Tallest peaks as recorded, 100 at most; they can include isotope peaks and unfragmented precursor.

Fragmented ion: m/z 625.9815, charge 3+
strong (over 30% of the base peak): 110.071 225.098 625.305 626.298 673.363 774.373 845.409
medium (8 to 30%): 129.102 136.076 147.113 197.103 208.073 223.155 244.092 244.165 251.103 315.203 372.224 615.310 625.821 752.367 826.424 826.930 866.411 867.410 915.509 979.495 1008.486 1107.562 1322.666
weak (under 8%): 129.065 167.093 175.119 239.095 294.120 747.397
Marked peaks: {"147.113": "y1", "244.165": "y2", "372.224": "y4", "615.310": "y6", "752.367": "y7", "866.411": "y8", "979.495": "y9", "1107.562": "y10", "826.424": "y16(2+)", "225.098": "b2", "129.102": "y1-H2O", "294.120": "b3-H2O", "197.103": "a2", "129.065": "internal AG", "244.092": "internal QD", "110.071": "immonium H", "826.930": "y16(2+) iso1", "867.410": "y8 iso1"}
First choice: SHSAATTLQLNHQDAGPK (99%)
Modified residues: none
Elemental formula: C78H126N26O28
Mass error: -0.4 ppm
From protein: Vacuolar ATPase assembly protein VMA22 (LOC101253850, A0A3Q7FAD8)
Location: 66-83
Observed mass: 1874.923 Da

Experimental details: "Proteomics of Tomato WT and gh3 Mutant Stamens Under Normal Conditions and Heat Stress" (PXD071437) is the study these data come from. Source species: Solanum lycopersicum. Stamens ground, lysed in SDT buffer, FASP tryptic digestion, nano-UPLC coupled to Q Exactive Plus orbitrap mass spectrometer. The digest was prepared with trypsin.